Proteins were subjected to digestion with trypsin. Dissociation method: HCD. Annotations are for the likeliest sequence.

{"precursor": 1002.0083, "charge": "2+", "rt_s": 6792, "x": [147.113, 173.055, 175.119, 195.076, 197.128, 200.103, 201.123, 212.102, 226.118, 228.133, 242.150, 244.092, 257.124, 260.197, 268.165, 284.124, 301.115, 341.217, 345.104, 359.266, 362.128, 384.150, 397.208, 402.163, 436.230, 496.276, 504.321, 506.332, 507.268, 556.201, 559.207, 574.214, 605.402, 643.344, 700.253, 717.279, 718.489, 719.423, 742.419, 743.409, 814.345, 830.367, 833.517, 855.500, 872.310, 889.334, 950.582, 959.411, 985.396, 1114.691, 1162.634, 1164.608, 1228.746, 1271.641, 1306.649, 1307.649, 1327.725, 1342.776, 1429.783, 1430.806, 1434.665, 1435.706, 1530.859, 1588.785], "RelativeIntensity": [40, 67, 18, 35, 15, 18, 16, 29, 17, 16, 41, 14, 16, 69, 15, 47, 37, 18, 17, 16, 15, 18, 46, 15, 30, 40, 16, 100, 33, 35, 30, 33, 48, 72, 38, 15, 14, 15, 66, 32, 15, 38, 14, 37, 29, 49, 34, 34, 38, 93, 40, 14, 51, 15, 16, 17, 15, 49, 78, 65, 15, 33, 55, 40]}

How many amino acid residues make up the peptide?
It has 18 residues.

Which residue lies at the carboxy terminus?
That is lysine (K).

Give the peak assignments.
147.113: y1
260.197: y2
359.266: y3
506.332: y4
605.402: y5
718.489: y6
833.517: y7
1114.691: y10
1228.746: y11
1342.776: y12
1429.783: y13
1530.859: y14
173.055: b1
345.104: b3
574.214: b5
889.334: b8
556.201: b5-H2O
872.310: b8-NH3
985.396: b9-NH3
228.133: int(NI)
244.092: int(DQ)
284.124: int(PAD)
301.115: int(GDQ)
397.208: int(IPAD)
402.163: int(GDQT)
496.276: int(PADIV)
643.344: int(PADIVF)

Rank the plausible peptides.
[+43.0058]-EGDQTSNNIPADIVFVLK
Estimated confidence: 99%

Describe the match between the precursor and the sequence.
Against the calculated m/z of 1002.0076, the error is +0.7 ppm.